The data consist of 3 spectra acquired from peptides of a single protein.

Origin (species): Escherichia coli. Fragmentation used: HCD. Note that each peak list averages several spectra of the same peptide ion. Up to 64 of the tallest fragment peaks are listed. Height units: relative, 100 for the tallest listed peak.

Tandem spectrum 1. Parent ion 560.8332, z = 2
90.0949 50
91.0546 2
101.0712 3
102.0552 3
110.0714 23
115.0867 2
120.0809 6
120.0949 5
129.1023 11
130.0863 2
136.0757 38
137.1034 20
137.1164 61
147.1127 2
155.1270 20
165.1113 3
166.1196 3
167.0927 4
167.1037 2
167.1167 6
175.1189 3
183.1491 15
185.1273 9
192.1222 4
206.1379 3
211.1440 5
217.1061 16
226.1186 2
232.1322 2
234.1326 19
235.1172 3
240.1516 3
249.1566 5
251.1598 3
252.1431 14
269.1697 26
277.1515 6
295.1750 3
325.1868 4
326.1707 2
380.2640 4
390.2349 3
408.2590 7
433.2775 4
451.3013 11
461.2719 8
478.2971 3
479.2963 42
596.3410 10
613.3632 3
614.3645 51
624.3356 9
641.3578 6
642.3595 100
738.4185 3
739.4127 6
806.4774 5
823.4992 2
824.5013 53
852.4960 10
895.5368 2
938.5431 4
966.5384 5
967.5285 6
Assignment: R[Label:13C(6)15N(4)]QLAYPINK[Label:13C(6)15N(2)]
Confidence: secure, 99%
Fragment matches:
90.0949 50 unassigned
91.0546 2 unassigned
101.0712 3 Q immonium
102.0552 3 unassigned
110.0714 23 unassigned
115.0867 2 unassigned
120.0809 6 unassigned
120.0949 5 unassigned
129.1023 11 unassigned
130.0863 2 unassigned
136.0757 38 Y immonium
137.1034 20 unassigned
137.1164 61 y1-H2O
147.1127 2 unassigned
155.1270 20 y1
165.1113 3 unassigned
166.1196 3 unassigned
167.0927 4 unassigned
167.1037 2 unassigned
167.1167 6 unassigned
175.1189 3 unassigned
183.1491 15 unassigned
185.1273 9 unassigned
192.1222 4 unassigned
206.1379 3 unassigned
211.1440 5 unassigned
217.1061 16 unassigned
226.1186 2 unassigned
232.1322 2 unassigned
234.1326 19 unassigned
235.1172 3 unassigned
240.1516 3 b4 2+
249.1566 5 unassigned
251.1598 3 y2-H2O
252.1431 14 y2-NH3
269.1697 26 y2
277.1515 6 unassigned
295.1750 3 b2
325.1868 4 PIN internal
326.1707 2 unassigned
380.2640 4 a3
390.2349 3 unassigned
408.2590 7 b3
433.2775 4 unassigned
451.3013 11 a4
461.2719 8 unassigned
478.2971 3 unassigned
479.2963 42 b4
596.3410 10 unassigned
613.3632 3 unassigned
614.3645 51 a5
624.3356 9 unassigned
641.3578 6 unassigned
642.3595 100 b5
738.4185 3 unassigned
739.4127 6 b6
806.4774 5 unassigned
823.4992 2 unassigned
824.5013 53 a7
852.4960 10 b7
895.5368 2 unassigned
938.5431 4 a8
966.5384 5 b8
967.5285 6 b8 isotope

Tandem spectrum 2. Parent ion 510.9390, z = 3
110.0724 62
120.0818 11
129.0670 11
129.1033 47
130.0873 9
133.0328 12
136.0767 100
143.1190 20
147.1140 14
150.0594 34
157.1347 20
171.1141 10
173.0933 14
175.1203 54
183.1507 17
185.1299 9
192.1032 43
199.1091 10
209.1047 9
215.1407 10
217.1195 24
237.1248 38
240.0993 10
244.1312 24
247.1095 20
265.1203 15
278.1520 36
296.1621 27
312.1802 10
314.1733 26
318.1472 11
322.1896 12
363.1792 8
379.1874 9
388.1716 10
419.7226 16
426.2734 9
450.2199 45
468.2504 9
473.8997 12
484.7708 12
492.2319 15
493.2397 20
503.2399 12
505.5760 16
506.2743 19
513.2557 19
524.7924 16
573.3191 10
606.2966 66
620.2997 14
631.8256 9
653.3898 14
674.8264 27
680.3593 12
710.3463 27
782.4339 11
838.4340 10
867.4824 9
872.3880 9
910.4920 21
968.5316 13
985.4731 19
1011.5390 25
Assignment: YTAAITGAEGK[Carbamyl]IHR
Confidence: secure, 99%
Fragment matches:
110.0724 62 H immonium
120.0818 11 unassigned
129.0670 11 unassigned
129.1033 47 unassigned
130.0873 9 unassigned
133.0328 12 unassigned
136.0767 100 Y immonium
143.1190 20 unassigned
147.1140 14 unassigned
150.0594 34 unassigned
157.1347 20 unassigned
171.1141 10 unassigned
173.0933 14 unassigned
175.1203 54 y1
183.1507 17 unassigned
185.1299 9 unassigned
192.1032 43 unassigned
199.1091 10 unassigned
209.1047 9 unassigned
215.1407 10 unassigned
217.1195 24 unassigned
237.1248 38 a2
240.0993 10 unassigned
244.1312 24 TAA internal
247.1095 20 b2-H2O
265.1203 15 b2
278.1520 36 unassigned
296.1621 27 unassigned
312.1802 10 y2
314.1733 26 unassigned
318.1472 11 b3-H2O
322.1896 12 unassigned
363.1792 8 unassigned
379.1874 9 unassigned
388.1716 10 unassigned
419.7226 16 unassigned
426.2734 9 unassigned
450.2199 45 unassigned
468.2504 9 unassigned
473.8997 12 unassigned
484.7708 12 unassigned
492.2319 15 unassigned
493.2397 20 unassigned
503.2399 12 unassigned
505.5760 16 unassigned
506.2743 19 y9 2+
513.2557 19 unassigned
524.7924 16 unassigned
573.3191 10 unassigned
606.2966 66 unassigned
620.2997 14 unassigned
631.8256 9 unassigned
653.3898 14 y5
674.8264 27 unassigned
680.3593 12 unassigned
710.3463 27 unassigned
782.4339 11 y6
838.4340 10 unassigned
867.4824 9 unassigned
872.3880 9 unassigned
910.4920 21 y8
968.5316 13 unassigned
985.4731 19 unassigned
1011.5390 25 y9

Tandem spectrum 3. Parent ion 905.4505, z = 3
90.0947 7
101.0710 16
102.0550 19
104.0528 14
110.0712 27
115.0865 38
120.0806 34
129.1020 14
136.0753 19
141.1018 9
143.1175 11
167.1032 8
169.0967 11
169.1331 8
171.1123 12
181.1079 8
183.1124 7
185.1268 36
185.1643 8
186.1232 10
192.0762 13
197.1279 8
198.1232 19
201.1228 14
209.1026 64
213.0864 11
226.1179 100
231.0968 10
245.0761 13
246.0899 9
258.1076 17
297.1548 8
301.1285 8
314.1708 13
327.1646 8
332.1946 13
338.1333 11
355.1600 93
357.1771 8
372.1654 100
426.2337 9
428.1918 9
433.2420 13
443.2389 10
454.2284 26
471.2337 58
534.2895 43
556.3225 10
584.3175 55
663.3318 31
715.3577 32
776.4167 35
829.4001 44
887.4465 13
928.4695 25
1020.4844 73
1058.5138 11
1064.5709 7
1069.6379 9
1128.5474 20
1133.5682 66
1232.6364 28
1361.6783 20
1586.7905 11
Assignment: AHYVLMNVEAPQEVIDELETTFR[Label:13C(6)15N(4)]
Confidence: secure, 99%
Fragment matches:
90.0947 7 unassigned
101.0710 16 Q immonium
102.0550 19 E immonium
104.0528 14 M immonium
110.0712 27 H immonium
115.0865 38 unassigned
120.0806 34 F immonium
129.1020 14 unassigned
136.0753 19 Y immonium
141.1018 9 AP-CO internal
143.1175 11 unassigned
167.1032 8 unassigned
169.0967 11 AP internal
169.1331 8 unassigned
171.1123 12 unassigned
181.1079 8 a2
183.1124 7 unassigned
185.1268 36 y1
185.1643 8 unassigned
186.1232 10 unassigned
192.0762 13 unassigned
197.1279 8 unassigned
198.1232 19 PQ-CO internal
201.1228 14 unassigned
209.1026 64 b2
213.0864 11 ET-H2O internal
226.1179 100 PQ internal
231.0968 10 ET internal
245.0761 13 DE internal
246.0899 9 MN internal
258.1076 17 QE internal
297.1548 8 APQ internal
301.1285 8 HY internal
314.1708 13 unassigned
327.1646 8 unassigned
332.1946 13 y2
338.1333 11 unassigned
355.1600 93 PQE internal
357.1771 8 QEV internal
372.1654 100 b3
426.2337 9 unassigned
428.1918 9 unassigned
433.2420 13 y3
443.2389 10 a4
454.2284 26 PQEV internal
471.2337 58 b4
534.2895 43 y4
556.3225 10 a5
584.3175 55 b5
663.3318 31 y5
715.3577 32 b6
776.4167 35 y6
829.4001 44 b7
887.4465 13 y7-H2O
928.4695 25 b8
1020.4844 73 y8
1058.5138 11 unassigned
1064.5709 7 unassigned
1069.6379 9 unassigned
1128.5474 20 b10
1133.5682 66 y9
1232.6364 28 y10
1361.6783 20 y11
1586.7905 11 y13

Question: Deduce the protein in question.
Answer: Small ribosomal subunit protein bS6 (rpsF, P02358).

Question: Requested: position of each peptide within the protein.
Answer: YTAAITGAEGKIHR (25-38), RQLAYPINK (45-53), AHYVLMNVEAPQEVIDELETTFR (57-79).

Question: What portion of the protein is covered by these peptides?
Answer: Of 135 residues, they cover 46 (34%).